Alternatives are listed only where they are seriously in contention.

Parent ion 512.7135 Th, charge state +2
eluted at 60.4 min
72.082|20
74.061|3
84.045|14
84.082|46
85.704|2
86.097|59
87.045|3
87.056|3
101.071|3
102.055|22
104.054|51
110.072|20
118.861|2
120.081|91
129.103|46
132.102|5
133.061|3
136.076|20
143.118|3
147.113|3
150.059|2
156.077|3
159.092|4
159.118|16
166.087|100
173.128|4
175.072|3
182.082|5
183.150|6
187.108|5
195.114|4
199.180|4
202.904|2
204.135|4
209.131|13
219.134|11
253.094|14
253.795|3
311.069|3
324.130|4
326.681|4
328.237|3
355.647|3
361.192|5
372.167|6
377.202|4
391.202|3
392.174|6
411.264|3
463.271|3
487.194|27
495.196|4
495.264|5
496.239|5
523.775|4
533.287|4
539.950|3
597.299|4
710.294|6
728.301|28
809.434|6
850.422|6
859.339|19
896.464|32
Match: YAHDPSGMF
Assignment confidence: 0.90
Mods: none; Monoisotopic mass: 1023.4120 Da; Mass error: +0.4 ppm; Cleavages seen: 4 of 8; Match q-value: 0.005; Taxon: Homo sapiens; Neutral mass: 1023.412 Da
Fragment annotation: [(166.087, "y1"), (372.167, "b3"), (487.194, "b4"), (728.301, "b7"), (859.339, "b8"), (710.294, "b7-H2O"), (355.647, "b7-H2O++"), (253.094, "int(HD)"), (324.130, "int(AHD)"), (104.054, "M immonium"), (110.072, "H immonium"), (120.081, "F immonium"), (136.076, "Y immonium")]

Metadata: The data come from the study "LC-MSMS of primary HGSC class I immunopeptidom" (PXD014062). The sample was obtained from Homo sapiens. The sample: material: ovarian tumor tissue; clinical group: high-grade serous ovarian carcinoma; extract: MHC class I immunoprecipitated peptides (W6/32). No digest: the peptides were measured without adding a protease. Run on Q Exactive HF.